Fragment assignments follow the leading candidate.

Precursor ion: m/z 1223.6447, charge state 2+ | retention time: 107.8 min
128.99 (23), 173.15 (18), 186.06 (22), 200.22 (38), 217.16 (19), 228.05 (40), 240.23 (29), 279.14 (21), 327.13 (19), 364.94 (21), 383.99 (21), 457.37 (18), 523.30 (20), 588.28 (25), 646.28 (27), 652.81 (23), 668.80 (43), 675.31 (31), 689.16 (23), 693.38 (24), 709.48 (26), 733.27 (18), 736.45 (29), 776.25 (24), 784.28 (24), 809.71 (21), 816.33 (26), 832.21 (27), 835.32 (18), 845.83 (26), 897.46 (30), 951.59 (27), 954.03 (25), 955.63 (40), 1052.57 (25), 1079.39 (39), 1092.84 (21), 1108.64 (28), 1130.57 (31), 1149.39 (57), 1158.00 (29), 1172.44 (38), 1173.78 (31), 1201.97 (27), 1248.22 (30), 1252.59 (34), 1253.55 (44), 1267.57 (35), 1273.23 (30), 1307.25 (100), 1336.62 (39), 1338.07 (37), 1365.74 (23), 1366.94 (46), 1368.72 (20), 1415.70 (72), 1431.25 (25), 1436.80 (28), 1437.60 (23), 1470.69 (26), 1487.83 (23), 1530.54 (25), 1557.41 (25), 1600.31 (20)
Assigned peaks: 228.05 -> b2; 200.22 -> a2; 1252.59 -> y11; 897.46 -> b9; 1436.80 -> y13; 1052.57 -> y9; 128.99 -> y1-H2O; 1365.74 -> y12; 383.99 -> b4; 327.13 -> b3; 733.27 -> y6
First choice: NLVGADNVNLALSLVGYESELQK
Confidence in the match: good
Other contenders: -
PTMs: none | Elemental formula: C107H176N28O37 | Theoretical neutral mass: 2445.2751 Da | Precursor mass error: -0.1 ppm | Explained intensity: 16% | Bonds covered: 9 of 22 | Observed mass: 2445.275 Da | Order not fixed by the main ion series: N1-L2, A5-N9, S13-L14, V15-Y17, E18-K23

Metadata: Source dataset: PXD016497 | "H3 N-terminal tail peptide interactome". The sample was prepared from Xenopus laevis. The peptides result from digestion with trypsin. Instrument: Orbitrap Fusion, HCD. Low-resolution MS/MS; allow 0.5 m/z on fragment masses.